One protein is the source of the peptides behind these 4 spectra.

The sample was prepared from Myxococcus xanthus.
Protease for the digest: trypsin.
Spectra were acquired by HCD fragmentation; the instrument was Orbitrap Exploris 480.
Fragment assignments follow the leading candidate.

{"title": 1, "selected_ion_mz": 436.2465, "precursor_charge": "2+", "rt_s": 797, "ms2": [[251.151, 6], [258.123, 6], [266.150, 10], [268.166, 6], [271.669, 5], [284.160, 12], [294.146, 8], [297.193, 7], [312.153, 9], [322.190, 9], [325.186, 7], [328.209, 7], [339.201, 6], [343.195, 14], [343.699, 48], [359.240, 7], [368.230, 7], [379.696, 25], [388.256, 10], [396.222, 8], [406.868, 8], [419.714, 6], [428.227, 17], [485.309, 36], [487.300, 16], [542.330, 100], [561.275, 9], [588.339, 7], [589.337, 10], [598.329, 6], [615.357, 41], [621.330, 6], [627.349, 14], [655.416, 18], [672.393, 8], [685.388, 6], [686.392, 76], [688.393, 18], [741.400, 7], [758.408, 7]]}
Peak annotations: 542.33 (y6); 485.31 (y5); 655.42 (y7); 388.26 (y4); 312.15 (b3-H2O); 328.21 (y7++); 325.19 (int(IGPG)); 268.17 (int(IGP)); 339.20 (int(PGLA)); 271.67 (y6++)
Candidates:
- ESIGPGLAK - 98%

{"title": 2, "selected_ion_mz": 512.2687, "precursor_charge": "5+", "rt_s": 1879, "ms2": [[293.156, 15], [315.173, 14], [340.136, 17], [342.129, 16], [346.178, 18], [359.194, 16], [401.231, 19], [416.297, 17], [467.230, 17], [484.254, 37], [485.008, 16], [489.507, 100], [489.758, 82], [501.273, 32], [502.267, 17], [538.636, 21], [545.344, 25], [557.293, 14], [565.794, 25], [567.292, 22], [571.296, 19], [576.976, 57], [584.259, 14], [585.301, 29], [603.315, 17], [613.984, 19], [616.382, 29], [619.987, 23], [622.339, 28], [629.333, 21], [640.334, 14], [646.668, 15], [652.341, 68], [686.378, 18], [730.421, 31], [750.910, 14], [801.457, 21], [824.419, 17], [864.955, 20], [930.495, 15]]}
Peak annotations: 652.34 (y17+++); 576.98 (y15+++); 484.25 (b4-H2O); 501.27 (y9++); 730.42 (y6); 616.38 (y5); 585.30 (b5-H2O); 622.34 (y11++); 545.34 (y4); 565.79 (y10++); 619.99 (y16+++); 801.46 (y7); 538.64 (y14+++); 864.96 (y15++); 401.23 (y7++); 686.38 (y12++); 346.18 (int(PFT)); 603.32 (b5); 416.30 (y3); 502.27 (b4); 342.13 (int(PED)); 930.50 (y8); 293.16 (b5-H2O++); 584.26 (int(PEDLE)); 750.91 (y13++)
Candidates:
- EKPFTPEDLEKIEAEANAELKR - 99%

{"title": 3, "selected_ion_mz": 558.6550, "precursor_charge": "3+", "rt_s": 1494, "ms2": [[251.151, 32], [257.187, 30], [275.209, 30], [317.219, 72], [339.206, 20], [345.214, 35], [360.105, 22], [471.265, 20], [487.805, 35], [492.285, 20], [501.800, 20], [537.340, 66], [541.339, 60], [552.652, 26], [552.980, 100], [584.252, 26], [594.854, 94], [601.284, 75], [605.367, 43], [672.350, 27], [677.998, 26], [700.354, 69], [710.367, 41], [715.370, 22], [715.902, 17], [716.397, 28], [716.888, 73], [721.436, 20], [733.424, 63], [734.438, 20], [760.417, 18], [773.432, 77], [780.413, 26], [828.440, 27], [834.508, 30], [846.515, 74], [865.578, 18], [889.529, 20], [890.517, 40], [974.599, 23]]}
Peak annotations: 552.98 (precursor-NH3+++); 594.85 (y10++); 773.43 (y13++); 601.28 (b5); 846.52 (y7); 716.89 (y12++); 700.35 (b6); 537.34 (y9++); 733.42 (y6); 605.37 (y5); 487.81 (y8++); 345.21 (y3); 716.40 (y6-NH3); 828.44 (b7); 584.25 (b5-NH3); 552.65 (precursor-H2O+++); 974.60 (y8); 360.11 (int(DED)); 492.29 (y4); 471.27 (b8++); 339.21 (b3-H2O); 715.90 (b12++)
Candidates:
- KLDEDVKLQIFTPK - 99%

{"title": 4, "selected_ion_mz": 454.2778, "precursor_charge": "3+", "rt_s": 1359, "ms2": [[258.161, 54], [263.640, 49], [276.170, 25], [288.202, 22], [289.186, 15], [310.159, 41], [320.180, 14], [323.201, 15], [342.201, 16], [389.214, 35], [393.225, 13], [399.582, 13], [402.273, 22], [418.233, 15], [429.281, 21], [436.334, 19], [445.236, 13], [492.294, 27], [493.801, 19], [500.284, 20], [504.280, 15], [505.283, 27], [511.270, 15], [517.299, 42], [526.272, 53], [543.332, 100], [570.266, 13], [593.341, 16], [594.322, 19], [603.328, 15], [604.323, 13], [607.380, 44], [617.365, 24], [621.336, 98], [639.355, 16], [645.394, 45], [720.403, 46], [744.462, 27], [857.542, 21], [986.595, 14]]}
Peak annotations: 543.33 (y10++); 258.16 (b2-H2O); 645.39 (y6); 607.38 (y11++); 517.30 (y5); 744.46 (y7); 276.17 (b2); 617.37 (b5); 402.27 (y4); 429.28 (y8++); 857.54 (y8); 493.80 (y9++); 342.20 (int(VEI)); 504.28 (b4); 289.19 (y3); 323.20 (y6++); 986.60 (y9)
Candidates:
- FKVEIVKDIAAK - 99%

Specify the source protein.
Threonine--tRNA ligase (thrS, Q1D6E3).

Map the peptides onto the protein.
ESIGPGLAK (29-37), KLDEDVKLQIFTPK (54-67), EKPFTPEDLEKIEAEANAELKR (113-134), FKVEIVKDIAAK (159-170).

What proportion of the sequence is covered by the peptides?
57 of 642 amino acid residues (9%).